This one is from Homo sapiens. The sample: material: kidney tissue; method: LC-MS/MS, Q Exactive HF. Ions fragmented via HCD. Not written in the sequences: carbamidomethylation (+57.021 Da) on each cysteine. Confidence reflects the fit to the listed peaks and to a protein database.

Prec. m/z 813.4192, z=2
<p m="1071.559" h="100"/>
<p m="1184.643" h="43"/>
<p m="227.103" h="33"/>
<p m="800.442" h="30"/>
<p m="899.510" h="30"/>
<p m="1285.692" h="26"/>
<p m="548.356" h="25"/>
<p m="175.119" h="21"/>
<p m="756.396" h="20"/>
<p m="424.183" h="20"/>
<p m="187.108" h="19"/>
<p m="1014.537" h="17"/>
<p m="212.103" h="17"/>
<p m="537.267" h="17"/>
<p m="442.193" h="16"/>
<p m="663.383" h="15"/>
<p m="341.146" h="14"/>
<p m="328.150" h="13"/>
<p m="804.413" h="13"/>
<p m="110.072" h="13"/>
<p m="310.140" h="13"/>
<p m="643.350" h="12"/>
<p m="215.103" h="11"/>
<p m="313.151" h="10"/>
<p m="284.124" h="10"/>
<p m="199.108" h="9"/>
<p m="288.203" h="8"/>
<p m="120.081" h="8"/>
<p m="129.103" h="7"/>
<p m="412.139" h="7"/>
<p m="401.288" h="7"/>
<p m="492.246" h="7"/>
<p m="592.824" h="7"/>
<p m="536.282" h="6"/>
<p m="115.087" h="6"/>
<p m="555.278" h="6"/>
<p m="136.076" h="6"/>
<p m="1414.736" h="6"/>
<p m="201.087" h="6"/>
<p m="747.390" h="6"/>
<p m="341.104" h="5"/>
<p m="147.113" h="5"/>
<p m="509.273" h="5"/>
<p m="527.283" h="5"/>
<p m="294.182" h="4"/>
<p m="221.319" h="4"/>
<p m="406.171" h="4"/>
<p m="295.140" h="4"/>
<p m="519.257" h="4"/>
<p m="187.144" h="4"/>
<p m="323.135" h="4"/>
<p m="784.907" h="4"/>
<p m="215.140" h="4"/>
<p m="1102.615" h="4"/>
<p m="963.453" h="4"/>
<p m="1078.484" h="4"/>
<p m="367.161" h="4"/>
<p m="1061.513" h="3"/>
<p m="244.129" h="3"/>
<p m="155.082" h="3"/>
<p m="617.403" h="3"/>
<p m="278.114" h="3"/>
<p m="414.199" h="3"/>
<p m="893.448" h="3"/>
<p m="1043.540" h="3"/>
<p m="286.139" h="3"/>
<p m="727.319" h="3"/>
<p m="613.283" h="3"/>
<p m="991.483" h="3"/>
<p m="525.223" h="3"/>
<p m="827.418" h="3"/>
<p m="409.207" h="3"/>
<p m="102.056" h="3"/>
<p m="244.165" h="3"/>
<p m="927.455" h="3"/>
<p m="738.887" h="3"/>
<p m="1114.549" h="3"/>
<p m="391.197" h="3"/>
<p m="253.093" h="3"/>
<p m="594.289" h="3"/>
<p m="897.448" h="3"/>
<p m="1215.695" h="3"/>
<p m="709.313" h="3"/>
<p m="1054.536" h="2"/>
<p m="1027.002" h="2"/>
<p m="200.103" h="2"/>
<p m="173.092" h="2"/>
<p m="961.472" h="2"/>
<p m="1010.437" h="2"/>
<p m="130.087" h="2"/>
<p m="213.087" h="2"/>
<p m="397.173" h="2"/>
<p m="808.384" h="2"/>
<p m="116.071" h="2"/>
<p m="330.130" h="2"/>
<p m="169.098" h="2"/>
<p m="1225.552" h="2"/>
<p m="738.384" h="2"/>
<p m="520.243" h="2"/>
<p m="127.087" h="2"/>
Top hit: GGPETLGDVHDFLLR (confidence 0.99)
Explained intensity: 81%
Backbone bonds with an ion: 14 of 14
Order taken from the database: none
Matched peaks:
102.056,immonium E
110.072,immonium H
120.081,immonium F
127.087,GP-CO internal
155.082,GP internal
175.119,y1
187.108,DV-CO internal
187.144,TL-CO internal
199.108,PE-CO internal
212.103,b3
215.103,DV internal
215.140,TL internal
227.103,PE internal
253.093,HD internal
284.124,GPE internal
286.139,LGD internal
288.203,y2
310.140,PET-H2O internal
313.151,a4
323.135,b4-H2O
328.150,PET internal
341.146,b4
401.288,y3
414.199,a5
424.183,b5-H2O
442.193,b5
527.283,y9-H2O^2+
536.282,y9^2+
537.267,b6-H2O
548.356,y4
555.278,b6
592.824,y10^2+
594.289,b7-H2O
613.283,b12^2+
643.350,y11^2+
663.383,y5
709.313,b8-H2O
727.319,b8
747.390,y13-H2O^2+
756.396,y13^2+
784.907,y14^2+
800.442,y6
804.413,prec-H2O^2+
808.384,b9-H2O
899.510,y7
963.453,b10
1014.537,y8
1054.536,y9-NH3
1071.559,y9
1078.484,b11
1184.643,y10
1225.552,b12
1285.692,y11
1414.736,y12